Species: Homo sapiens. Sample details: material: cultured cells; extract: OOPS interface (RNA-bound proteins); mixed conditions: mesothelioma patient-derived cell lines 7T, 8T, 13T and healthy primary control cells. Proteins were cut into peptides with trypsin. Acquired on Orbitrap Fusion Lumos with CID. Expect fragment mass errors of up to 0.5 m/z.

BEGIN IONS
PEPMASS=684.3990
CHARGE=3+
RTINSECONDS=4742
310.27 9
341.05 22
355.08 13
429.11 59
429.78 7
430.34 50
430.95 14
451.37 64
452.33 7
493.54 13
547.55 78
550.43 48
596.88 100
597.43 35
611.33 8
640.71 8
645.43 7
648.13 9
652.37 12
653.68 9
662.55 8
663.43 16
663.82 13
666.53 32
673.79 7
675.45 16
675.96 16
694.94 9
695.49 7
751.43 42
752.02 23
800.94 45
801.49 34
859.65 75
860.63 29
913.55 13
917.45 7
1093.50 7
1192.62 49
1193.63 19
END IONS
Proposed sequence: [+304.2071]-EDTSEQVVPVLVK[+304.2071] - confident, 99%
Chemical formula: C79[13C]14H157N17[15N]4O29
Calculated mass: 2050.1807 Da
From protein: Multidrug resistance-associated protein 1 (ABCC1, P33527)
Precursor neutral mass: 2050.175 Da
Order not fixed by the main ion series: E1-D2, T3-V7, P9-V10
Matched peaks: 451.37: y1, 452.33: y1+i, 547.55: b7²⁺, 550.43: y2, 596.88: b8²⁺, 663.43: y3, 694.94: b10²⁺, 751.43: b11²⁺, 752.02: y11²⁺, 800.94: b12²⁺, 859.65: y5, 860.63: y5+i, 1093.50: b7, 1192.62: b8, 1193.63: b8+i